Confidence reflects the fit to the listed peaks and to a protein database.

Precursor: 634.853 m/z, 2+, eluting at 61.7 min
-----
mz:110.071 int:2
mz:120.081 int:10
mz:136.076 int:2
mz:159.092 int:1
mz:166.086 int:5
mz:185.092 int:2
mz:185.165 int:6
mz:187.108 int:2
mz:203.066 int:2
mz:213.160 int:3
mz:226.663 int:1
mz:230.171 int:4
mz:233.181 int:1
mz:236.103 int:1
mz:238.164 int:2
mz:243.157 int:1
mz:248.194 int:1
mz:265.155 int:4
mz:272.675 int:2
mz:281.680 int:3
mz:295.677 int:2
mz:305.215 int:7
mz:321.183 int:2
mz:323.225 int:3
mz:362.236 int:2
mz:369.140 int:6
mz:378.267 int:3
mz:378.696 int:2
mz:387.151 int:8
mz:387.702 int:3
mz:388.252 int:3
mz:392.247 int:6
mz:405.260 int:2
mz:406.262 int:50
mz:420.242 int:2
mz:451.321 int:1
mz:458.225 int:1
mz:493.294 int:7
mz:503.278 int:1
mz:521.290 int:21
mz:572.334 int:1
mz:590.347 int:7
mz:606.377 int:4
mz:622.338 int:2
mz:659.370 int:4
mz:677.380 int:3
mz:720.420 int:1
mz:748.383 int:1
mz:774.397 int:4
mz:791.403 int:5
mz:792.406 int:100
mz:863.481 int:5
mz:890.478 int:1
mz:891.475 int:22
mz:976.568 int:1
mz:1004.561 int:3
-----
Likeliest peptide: (+304.21)-TPSSDVLVF (very strong)
Mods: a TMTpro tag on the N-terminus
Formula: C52[13C]7H94N10[15N]2O18
Explained intensity: 71%
Bonds covered: 7 of 8
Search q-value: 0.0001
Residues whose order the peaks leave open: P2-S3
Identified fragments:
ion	m/z
b5	792.406
b1	406.262
b6	891.475
immonium F	120.081
internal-PSSD	387.151
intact tag	305.215
b3	590.347
internal-VL-CO	185.165
y1	166.086
a6	863.481
y2	265.155
b5-H2O	774.397
b4-H2O	659.370
b7	1004.561
b4	677.380
a1	378.267
internal-VL	213.160
internal-SD	203.066
internal-PS	185.092
a7	976.568
b3-H2O	572.334
y7-H2O	748.383

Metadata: The sample was taken from Homo sapiens. Digestion protease: trypsin. Instrument: Orbitrap Exploris 480; fragmentation: HCD.